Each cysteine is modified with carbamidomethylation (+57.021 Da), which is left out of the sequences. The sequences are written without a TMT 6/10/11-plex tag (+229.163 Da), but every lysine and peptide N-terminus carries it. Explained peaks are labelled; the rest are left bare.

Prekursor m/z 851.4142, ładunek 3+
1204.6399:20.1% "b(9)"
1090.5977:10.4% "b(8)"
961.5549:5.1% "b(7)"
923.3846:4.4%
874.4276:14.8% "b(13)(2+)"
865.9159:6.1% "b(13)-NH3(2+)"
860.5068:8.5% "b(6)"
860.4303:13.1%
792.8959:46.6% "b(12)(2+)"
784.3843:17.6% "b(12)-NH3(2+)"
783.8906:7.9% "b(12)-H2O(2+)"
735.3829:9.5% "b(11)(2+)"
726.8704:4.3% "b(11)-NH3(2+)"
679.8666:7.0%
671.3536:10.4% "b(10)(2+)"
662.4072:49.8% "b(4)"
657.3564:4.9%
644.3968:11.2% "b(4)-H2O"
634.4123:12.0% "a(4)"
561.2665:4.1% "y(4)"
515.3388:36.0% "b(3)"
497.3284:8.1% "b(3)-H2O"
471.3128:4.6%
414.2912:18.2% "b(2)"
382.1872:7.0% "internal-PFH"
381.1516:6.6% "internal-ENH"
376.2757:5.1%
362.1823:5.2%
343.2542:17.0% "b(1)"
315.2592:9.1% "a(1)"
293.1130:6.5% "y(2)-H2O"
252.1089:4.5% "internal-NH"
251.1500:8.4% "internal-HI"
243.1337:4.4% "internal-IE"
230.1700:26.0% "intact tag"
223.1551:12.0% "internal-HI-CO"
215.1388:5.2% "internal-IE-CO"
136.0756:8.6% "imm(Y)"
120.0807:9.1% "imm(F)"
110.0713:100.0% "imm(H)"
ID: LATFPTTENHQDYPFHIEY
Probability correct: 99%
Also possible: -
Chemical formula: C116[13C]4H167N26[15N]O35
Mass error: -0.6 ppm
Cleavages seen: 13 of 18
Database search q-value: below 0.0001
Neutral mass: 2551.221 Da

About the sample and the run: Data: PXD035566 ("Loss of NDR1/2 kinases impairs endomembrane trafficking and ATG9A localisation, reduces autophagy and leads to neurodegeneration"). The sample analysed here came from Mus musculus. Sample conditions: strain: C57BL/6J background; material: hippocampus; time: postnatal day 20; extract: total proteome (phospho-enrichment flow-through), high-pH reversed-phase fraction; tmt mix: 5 control and 5 Ndr1/2 double knockout hippocampi; fraction: high-pH fraction 4. Proteins were proteolysed with trypsin. Mass spectrometer: Orbitrap Eclipse. Fragmentation method: HCD.